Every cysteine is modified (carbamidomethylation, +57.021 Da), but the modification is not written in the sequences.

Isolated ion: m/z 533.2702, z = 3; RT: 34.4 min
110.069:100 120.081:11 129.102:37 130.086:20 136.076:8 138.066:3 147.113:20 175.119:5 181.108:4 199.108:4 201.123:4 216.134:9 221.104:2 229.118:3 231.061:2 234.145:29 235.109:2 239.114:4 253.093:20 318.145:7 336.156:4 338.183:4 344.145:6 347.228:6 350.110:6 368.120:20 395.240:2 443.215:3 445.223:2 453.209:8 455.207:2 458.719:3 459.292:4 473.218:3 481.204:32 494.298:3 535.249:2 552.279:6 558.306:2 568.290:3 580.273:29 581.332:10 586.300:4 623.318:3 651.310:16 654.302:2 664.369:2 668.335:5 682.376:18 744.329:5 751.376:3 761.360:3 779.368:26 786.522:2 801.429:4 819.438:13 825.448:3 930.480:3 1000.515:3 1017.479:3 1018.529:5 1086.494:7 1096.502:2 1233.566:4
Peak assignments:
y1: 147.11
y2: 234.15
y3: 347.23
y4: 494.30
y5: 581.33
y6: 682.38
y7: 819.44
y9: 1018.53
b2: 253.09
b3: 368.12
b4: 481.20
b5: 580.27
b6: 651.31
b7: 779.37
b8^2: 458.72
b9: 1017.48
y1-H2O: 129.10
y1-NH3: 130.09
y2-H2O: 216.13
y6-H2O: 664.37
y7-H2O: 801.43
y9-H2O: 1000.52
b3-H2O: 350.11
b7-H2O: 761.36
b10-H2O: 1086.49
b11-H2O: 1233.57
a4: 453.21
a5: 552.28
a6: 623.32
a7: 751.38
int IS: 201.12
int HT-H2O: 221.10
int DL: 229.12
int DD: 231.06
int SF: 235.11
int HT: 239.11
int TSF-H2O: 318.15
int TSF: 336.16
int DDL: 344.15
int DDLV: 443.22
int HTSF: 473.22
imm(H): 110.07
imm(F): 120.08
Best hit: HDDLVAQHTSFISK [high]
Modifications: none; Molecular formula: C70H108N20O23; Monoisotopic mass: 1596.7896 Da; Error: -0.5 ppm

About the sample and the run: Source organism: Schistosoma mansoni. Conditions of this sample: material: esophageal fragment; time: adult, 45 days after mouse infection. Proteins were cut into peptides with trypsin.